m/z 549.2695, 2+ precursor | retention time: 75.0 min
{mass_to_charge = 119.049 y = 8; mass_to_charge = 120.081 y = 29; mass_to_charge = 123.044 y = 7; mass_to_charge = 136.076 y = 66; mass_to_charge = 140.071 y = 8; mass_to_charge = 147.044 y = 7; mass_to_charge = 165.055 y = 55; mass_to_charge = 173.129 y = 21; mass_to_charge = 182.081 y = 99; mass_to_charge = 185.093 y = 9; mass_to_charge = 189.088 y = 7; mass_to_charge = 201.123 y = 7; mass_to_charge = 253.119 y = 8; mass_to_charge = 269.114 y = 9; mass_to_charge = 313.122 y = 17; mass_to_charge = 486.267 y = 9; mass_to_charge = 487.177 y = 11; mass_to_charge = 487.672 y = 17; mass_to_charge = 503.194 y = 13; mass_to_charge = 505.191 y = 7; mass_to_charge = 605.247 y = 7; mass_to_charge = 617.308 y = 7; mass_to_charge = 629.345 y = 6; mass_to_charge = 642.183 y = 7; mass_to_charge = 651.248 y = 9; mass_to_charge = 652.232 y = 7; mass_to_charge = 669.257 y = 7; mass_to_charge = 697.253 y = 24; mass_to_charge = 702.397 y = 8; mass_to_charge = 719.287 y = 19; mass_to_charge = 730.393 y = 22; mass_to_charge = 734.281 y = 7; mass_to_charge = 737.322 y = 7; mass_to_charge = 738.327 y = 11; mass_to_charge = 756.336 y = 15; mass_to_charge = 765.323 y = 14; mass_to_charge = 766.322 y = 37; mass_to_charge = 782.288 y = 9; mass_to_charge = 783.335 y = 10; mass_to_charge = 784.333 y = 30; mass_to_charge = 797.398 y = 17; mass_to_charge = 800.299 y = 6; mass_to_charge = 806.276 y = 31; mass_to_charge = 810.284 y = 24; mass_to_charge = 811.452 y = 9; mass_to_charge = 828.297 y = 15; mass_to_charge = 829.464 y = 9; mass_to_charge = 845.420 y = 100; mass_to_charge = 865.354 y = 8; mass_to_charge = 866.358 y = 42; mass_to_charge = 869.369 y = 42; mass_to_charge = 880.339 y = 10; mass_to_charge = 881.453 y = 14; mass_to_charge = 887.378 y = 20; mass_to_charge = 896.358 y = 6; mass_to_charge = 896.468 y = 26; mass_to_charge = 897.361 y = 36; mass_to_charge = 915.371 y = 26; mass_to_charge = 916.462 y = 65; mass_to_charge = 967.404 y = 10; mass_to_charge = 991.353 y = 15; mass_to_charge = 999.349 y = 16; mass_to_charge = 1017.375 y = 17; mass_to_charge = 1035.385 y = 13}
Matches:
1. DTIRMIDAY (firm, 99%)
Elemental formula: C47H76N12O16S
Monoisotopic mass: 1096.5223 Da
Precursor error: +2.0 ppm
Explained intensity: 32%
Protein match: Interferon-induced helicase C domain-containing protein 1 (IFIH1, Q9BYX4)
Protein positions: 615-623
Protein's organism: Homo sapiens
Measured neutral mass: 1096.524 Da
Peaks accounted for:
{mass_to_charge = 119.049 y = 8 ion = n/a; mass_to_charge = 120.081 y = 29 ion = n/a; mass_to_charge = 123.044 y = 7 ion = n/a; mass_to_charge = 136.076 y = 66 ion = immonium Y; mass_to_charge = 140.071 y = 8 ion = n/a; mass_to_charge = 147.044 y = 7 ion = n/a; mass_to_charge = 165.055 y = 55 ion = n/a; mass_to_charge = 173.129 y = 21 ion = n/a; mass_to_charge = 182.081 y = 99 ion = y1; mass_to_charge = 185.093 y = 9 ion = n/a; mass_to_charge = 189.088 y = 7 ion = a2; mass_to_charge = 201.123 y = 7 ion = n/a; mass_to_charge = 253.119 y = 8 ion = y2; mass_to_charge = 269.114 y = 9 ion = n/a; mass_to_charge = 313.122 y = 17 ion = n/a; mass_to_charge = 486.267 y = 9 ion = b4; mass_to_charge = 487.177 y = 11 ion = n/a; mass_to_charge = 487.672 y = 17 ion = n/a; mass_to_charge = 503.194 y = 13 ion = n/a; mass_to_charge = 505.191 y = 7 ion = n/a; mass_to_charge = 605.247 y = 7 ion = n/a; mass_to_charge = 617.308 y = 7 ion = b5; mass_to_charge = 629.345 y = 6 ion = n/a; mass_to_charge = 642.183 y = 7 ion = n/a; mass_to_charge = 651.248 y = 9 ion = n/a; mass_to_charge = 652.232 y = 7 ion = n/a; mass_to_charge = 669.257 y = 7 ion = n/a; mass_to_charge = 697.253 y = 24 ion = n/a; mass_to_charge = 702.397 y = 8 ion = a6; mass_to_charge = 719.287 y = 19 ion = n/a; mass_to_charge = 730.393 y = 22 ion = b6; mass_to_charge = 734.281 y = 7 ion = n/a; mass_to_charge = 737.322 y = 7 ion = n/a; mass_to_charge = 738.327 y = 11 ion = n/a; mass_to_charge = 756.336 y = 15 ion = n/a; mass_to_charge = 765.323 y = 14 ion = n/a; mass_to_charge = 766.322 y = 37 ion = n/a; mass_to_charge = 782.288 y = 9 ion = n/a; mass_to_charge = 783.335 y = 10 ion = n/a; mass_to_charge = 784.333 y = 30 ion = n/a; mass_to_charge = 797.398 y = 17 ion = n/a; mass_to_charge = 800.299 y = 6 ion = n/a; mass_to_charge = 806.276 y = 31 ion = n/a; mass_to_charge = 810.284 y = 24 ion = n/a; mass_to_charge = 811.452 y = 9 ion = n/a; mass_to_charge = 828.297 y = 15 ion = n/a; mass_to_charge = 829.464 y = 9 ion = n/a; mass_to_charge = 845.420 y = 100 ion = b7; mass_to_charge = 865.354 y = 8 ion = n/a; mass_to_charge = 866.358 y = 42 ion = n/a; mass_to_charge = 869.369 y = 42 ion = n/a; mass_to_charge = 880.339 y = 10 ion = n/a; mass_to_charge = 881.453 y = 14 ion = y7; mass_to_charge = 887.378 y = 20 ion = n/a; mass_to_charge = 896.358 y = 6 ion = n/a; mass_to_charge = 896.468 y = 26 ion = n/a; mass_to_charge = 897.361 y = 36 ion = n/a; mass_to_charge = 915.371 y = 26 ion = n/a; mass_to_charge = 916.462 y = 65 ion = b8; mass_to_charge = 967.404 y = 10 ion = n/a; mass_to_charge = 991.353 y = 15 ion = n/a; mass_to_charge = 999.349 y = 16 ion = n/a; mass_to_charge = 1017.375 y = 17 ion = n/a; mass_to_charge = 1035.385 y = 13 ion = n/a}

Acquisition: Species sampled: Homo sapiens. The analysis was done without digesting the sample with a protease. Acquired on Orbitrap Ascend.